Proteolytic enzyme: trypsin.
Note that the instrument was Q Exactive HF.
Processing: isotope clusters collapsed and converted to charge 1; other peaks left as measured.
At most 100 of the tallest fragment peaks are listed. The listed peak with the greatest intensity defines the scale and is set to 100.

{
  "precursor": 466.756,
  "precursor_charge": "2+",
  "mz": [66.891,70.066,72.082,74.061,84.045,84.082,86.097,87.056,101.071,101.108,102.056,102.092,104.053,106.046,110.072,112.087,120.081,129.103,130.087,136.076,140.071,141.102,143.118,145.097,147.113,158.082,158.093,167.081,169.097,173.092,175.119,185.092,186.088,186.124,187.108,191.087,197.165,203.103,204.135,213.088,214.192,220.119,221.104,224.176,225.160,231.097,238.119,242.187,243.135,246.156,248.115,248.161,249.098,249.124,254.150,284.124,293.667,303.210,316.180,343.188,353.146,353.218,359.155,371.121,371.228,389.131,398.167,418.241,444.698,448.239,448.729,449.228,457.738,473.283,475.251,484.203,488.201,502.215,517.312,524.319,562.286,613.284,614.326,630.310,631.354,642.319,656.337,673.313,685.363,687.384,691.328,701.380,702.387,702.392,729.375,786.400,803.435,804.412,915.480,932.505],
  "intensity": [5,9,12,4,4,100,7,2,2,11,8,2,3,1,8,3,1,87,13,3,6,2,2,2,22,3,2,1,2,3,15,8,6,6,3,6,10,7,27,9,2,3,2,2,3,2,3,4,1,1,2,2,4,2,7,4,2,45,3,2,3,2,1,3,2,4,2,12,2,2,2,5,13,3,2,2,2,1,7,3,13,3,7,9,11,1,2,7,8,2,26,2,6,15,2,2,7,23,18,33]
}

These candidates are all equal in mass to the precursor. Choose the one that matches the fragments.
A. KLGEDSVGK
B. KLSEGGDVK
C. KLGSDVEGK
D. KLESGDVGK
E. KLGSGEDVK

KLESGDVGK, choice D. b and y ions matched to peaks: 8 for A, 6 for B, 7 for C, 11 for D and 5 for E.

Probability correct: 99%
Peak assignments:
y1 147.113
y2 204.135
y5 475.251
y6 562.286
y7 691.328
y8 804.412
b2 242.187
b3 371.228
b6 630.310
b7 729.375
b8 786.400
y1-H2O 129.103
y1-NH3 130.087
y2-H2O 186.124
y2-NH3 187.108
y7-H2O 673.313
b2-H2O 224.176
b2-NH3 225.160
b3-H2O 353.218
b6-NH3 613.284
a1 101.108
a2 214.192
a7 701.380
precursor 932.505
int. SGDV 359.155
int. ESGD 389.131
immonium V 72.082
immonium E-H2O 84.045
immonium K-NH3 84.082
immonium L/I 86.097
immonium E 102.056